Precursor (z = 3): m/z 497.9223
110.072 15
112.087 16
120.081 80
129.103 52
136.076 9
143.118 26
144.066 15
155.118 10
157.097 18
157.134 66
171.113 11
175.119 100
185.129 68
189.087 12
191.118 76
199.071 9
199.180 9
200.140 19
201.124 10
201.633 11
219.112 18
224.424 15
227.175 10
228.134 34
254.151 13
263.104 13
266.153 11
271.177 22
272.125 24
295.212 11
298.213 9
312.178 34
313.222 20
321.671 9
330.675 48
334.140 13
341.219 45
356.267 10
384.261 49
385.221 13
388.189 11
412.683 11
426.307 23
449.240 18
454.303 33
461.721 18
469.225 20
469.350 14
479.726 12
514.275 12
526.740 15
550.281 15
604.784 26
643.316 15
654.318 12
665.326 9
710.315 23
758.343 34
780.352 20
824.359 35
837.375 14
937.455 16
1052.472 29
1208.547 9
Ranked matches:
- IAVGVDLNC[Carbamidomethyl]THHR, 80%
- LAVGVDLNC[Carbamidomethyl]THHR, 15%
Neutral mass: 1490.745 Da
Fragment annotation, assuming the first:
110.072	imm H
112.087	imm R-NH3
157.134	a2+
175.119	y1+
185.129	b2+
228.134	AVG internal
272.125	GVD internal
312.178	y2+
313.222	a4+
341.219	b4+
412.683	y6++
449.240	y3+
469.225	y7++
526.740	y8++
550.281	y4+
604.784	y10++
654.318	y11++
710.315	y5+
824.359	y6+
1052.472	y8+

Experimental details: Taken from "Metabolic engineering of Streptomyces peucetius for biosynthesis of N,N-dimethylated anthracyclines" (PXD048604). The sample was sourced from Streptomyces peucetius subsp. caesius. Proteolytic enzyme: trypsin. Acquisition details: instrument Q Exactive HF, fragmentation HCD.